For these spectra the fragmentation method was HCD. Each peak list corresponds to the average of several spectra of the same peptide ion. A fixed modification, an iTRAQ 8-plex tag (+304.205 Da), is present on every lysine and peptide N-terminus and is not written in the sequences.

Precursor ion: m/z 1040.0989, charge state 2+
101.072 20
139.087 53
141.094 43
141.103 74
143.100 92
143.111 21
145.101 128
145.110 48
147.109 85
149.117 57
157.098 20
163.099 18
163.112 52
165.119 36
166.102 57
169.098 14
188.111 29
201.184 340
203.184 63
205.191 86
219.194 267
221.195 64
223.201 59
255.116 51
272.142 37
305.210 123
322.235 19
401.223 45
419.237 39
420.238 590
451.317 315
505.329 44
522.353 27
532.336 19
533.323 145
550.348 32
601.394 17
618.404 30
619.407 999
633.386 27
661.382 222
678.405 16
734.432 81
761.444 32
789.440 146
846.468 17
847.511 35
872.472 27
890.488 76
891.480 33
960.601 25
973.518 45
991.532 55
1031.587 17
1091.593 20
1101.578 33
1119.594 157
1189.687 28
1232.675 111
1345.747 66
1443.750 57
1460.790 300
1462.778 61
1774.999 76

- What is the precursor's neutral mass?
  2078.183 Da; that is (m/z − 1.00728) times 2.

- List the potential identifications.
  DLQQTTQLLDPAK
Confidence: confident, 99%

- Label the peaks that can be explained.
  619.407 is y3, 420.238 is b1, 451.317 is y1, 1460.790 is b10, 661.382 is b3, 1119.594 is b7, 789.440 is b4, 533.323 is b2, 305.210 is tag ion, 1232.675 is b8, 734.432 is y4, 890.488 is b5, 141.103 is int(PA-28), 1345.747 is b9, 1443.750 is b10-17, 991.532 is b6, 973.518 is b6-18, 505.329 is a2, 847.511 is y5, 891.480 is b5 13C, 1101.578 is b7-18, 761.444 is a4, 633.386 is a3, 872.472 is b5-18, 522.353 is y2, 960.601 is y6, 101.072 is imm. Q, 1091.593 is a7, 601.394 is y3-18, 1031.587 is precursor-17^2, 169.098 is int(PA)

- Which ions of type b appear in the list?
  b1, b2, b3, b4, b5, b6, b7, b8, b9 and b10.

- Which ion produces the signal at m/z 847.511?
  Peak at m/z 847.511, assigned y5: the last 5 residues (LDPAK), charge 1+.

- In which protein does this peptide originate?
  Maltose operon periplasmic protein (malM, P03841), residues 167 to 179.